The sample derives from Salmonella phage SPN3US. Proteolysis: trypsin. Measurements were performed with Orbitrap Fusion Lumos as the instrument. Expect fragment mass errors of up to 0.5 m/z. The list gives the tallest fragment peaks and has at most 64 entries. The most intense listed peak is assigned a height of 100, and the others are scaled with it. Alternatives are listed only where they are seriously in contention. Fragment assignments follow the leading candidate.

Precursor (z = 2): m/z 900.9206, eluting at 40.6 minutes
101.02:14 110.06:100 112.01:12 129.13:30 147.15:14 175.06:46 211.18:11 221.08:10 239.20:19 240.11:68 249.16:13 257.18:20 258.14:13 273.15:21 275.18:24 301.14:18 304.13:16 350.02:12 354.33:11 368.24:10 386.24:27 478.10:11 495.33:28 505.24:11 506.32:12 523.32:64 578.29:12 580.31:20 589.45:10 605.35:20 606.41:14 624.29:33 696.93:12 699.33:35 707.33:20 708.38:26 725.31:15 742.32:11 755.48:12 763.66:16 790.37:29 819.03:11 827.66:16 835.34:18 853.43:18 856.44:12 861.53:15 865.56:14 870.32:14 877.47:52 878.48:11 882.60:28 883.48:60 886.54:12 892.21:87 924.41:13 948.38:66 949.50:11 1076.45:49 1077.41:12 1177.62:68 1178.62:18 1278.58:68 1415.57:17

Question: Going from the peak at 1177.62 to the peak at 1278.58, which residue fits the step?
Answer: The residue mass of threonine (T) is 101.05, which matches the gap of 100.96.

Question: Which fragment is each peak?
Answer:
175.06: y1
304.13: y2
605.35: y5
790.37: y7
877.47: y8
948.38: y9
1076.45: y10
1177.62: y11
589.45: y11^2
1278.58: y12
1415.57: y13
258.14: b2
386.24: b3
523.32: b4
624.29: b5
725.31: b6
853.43: b7
924.41: b8
699.33: y13-H2O^2
240.11: b2-H2O
368.24: b3-H2O
505.24: b4-H2O
707.33: b6-H2O
835.34: b7-H2O
495.33: a4
506.32: b9^2 or b4-NH3
708.38: b6-NH3 or y13^2
892.21: p-H2O^2
110.06: imm H
878.48: y8 13C
949.50: y9 13C
1077.41: y10 13C
1178.62: y11 13C

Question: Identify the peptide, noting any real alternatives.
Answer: [+42.0106]-SQQHTTQASGQGMLER
Conf.: 99%

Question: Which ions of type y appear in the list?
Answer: y1, y2, y5, y7, y8, y9, y10, y11, y12 and y13.

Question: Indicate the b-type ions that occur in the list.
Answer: b2, b3, b4, b5, b6, b7 and b8.

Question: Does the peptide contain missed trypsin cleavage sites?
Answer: Missed cleavages: none.

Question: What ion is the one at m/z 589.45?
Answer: Ion: y11^2. m/z: 589.45. Corresponds to the last 11 residues (TQASGQGMLER), charge 2+.